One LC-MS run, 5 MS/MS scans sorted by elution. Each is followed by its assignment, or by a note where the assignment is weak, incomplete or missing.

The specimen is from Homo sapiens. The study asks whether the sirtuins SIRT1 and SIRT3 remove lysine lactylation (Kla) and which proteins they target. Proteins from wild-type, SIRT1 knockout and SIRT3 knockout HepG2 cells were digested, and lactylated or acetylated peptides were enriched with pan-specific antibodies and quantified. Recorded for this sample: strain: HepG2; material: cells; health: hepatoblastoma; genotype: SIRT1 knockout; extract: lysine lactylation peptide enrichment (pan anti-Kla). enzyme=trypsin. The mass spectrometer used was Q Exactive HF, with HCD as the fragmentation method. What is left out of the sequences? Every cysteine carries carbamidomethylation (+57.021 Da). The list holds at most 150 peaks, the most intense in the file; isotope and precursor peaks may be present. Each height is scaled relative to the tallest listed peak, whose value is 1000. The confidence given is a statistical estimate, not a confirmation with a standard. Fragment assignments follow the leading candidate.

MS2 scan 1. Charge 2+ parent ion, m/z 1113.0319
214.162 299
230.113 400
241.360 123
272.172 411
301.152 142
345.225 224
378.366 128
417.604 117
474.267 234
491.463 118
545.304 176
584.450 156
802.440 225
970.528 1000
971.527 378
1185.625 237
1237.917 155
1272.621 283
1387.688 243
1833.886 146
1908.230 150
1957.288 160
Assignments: b2 230.113, b3 301.152, y3 345.225, y4 474.267, y5 545.304, y7 802.440, y9 970.528, y9 isotope 971.527, y11 1185.625, y13 1387.688
ID: TQASSSFQDSSQPAGK(lac)AEGIR as its M+1 isotope
Match probability: 40%
Lower-ranked matches: anything else (60%)

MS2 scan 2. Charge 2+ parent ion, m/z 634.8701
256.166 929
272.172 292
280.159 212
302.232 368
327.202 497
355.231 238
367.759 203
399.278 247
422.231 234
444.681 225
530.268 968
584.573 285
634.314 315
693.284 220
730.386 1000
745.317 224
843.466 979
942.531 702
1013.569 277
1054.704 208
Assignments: b3 256.166, y2 272.172, b4 327.202, int ALAV 355.231, y7++ 422.231, y5 530.268, y6 730.386, y7 843.466, y8 942.531, y9 1013.569
ID: AALAVLK(lac)SGNPR
Match probability: 90%
Lower-ranked matches: none in contention
Molecular formula: C55H97N17O17 | Calculated monoisotopic mass: 1267.7248 Da | Intensity explained: 71% | Protein match: Cyclin-A2 (CCNA2, P20248)

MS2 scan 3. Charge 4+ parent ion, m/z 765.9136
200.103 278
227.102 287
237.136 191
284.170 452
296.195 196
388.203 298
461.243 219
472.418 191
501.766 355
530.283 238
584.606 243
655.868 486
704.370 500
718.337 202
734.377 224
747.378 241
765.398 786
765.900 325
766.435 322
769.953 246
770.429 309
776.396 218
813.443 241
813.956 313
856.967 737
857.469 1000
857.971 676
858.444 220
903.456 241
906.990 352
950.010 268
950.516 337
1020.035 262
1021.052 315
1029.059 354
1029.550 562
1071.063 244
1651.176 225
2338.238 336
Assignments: int AQ 200.103, y2 284.170, b7++ 388.203, b3 461.243, b9++ 501.766, b10++ 530.283, b6 704.370, y15++ 813.443, y16++ 856.967, y16++ isotope 857.469, y16++ 2nd isotope 857.971, b8 903.456, y18++ 950.010, y18++ isotope 950.516, y20-H2O++ 1020.035, y20++ 1029.059, y23-NH3 2338.238
ID: M(ox)LK(lac)TAAAQVGTSVSSATNTSTRPIITVHK as its M+2 isotope
Match probability: 40%
Lower-ranked matches: anything else (60%)

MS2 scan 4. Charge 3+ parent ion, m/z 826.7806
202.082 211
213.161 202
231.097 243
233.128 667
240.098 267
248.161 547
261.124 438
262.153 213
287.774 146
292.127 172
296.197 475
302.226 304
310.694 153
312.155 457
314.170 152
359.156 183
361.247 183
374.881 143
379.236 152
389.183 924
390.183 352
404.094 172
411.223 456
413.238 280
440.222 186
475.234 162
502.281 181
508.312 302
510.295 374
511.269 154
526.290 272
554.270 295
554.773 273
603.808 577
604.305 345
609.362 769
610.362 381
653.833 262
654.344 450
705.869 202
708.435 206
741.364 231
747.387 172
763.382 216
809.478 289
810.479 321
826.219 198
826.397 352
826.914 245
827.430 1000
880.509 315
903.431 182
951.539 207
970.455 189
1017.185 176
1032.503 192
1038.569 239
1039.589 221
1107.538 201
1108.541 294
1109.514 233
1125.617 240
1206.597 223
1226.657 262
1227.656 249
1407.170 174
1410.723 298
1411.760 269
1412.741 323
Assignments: y2 248.161, int PVV 296.197, int VDP 312.155, int VVD 314.170, int TEQ 359.156, y3 361.247, int VVDP 411.223, b4 413.238, y4 508.312, b5 510.295, int PVVTE 526.290, b6 609.362, b6 isotope 610.362, int PVVTEQ 654.344, y13++ 705.869, b7 708.435, b8 809.478, b8 isotope 810.479, y7 880.509, y8 951.539, y9 1038.569, y10 1125.617, y11 1226.657, y11 isotope 1227.656, y13 1410.723
ID: VVVDPVVTEQPSTSSAAK(lac)TFITK as its M+2 isotope
Match probability: 90%
Lower-ranked matches: none in contention
Molecular formula: C110H182N26O38 | Calculated monoisotopic mass: 2475.3108 Da | Intensity explained: 40% | Protein match: PH-interacting protein (PHIP, Q8WWQ0)

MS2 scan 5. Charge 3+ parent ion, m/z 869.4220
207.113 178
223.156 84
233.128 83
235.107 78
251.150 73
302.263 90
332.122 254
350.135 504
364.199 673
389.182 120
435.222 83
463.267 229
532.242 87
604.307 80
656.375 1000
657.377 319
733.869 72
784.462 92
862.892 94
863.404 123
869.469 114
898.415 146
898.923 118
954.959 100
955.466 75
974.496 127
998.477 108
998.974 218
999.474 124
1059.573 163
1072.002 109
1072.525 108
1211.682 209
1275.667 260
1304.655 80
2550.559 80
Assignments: a2 207.113, b2 235.107, b3-H2O 332.122, b3 350.135, y5 656.375, y5 isotope 657.377, y12++ 733.869, y6 784.462, y14++ 862.892, parent-NH3+++ 863.404, y15++ 898.415, y15++ isotope 898.923, y16++ 954.959, y16++ isotope 955.466, y17++ 998.477, y17++ isotope 998.974, y17++ 2nd isotope 999.474, y9 1059.573, y18++ 1072.002
ID: FSDLFSLAEEYEDSSTKPPK(lac)SR as its M+1 isotope
Match probability: 90%
Lower-ranked matches: none in contention
Molecular formula: C115H173N27O42 | Calculated monoisotopic mass: 2604.2231 Da | Intensity explained: 60% | Protein match: Integrator complex subunit 3 (INTS3, Q68E01)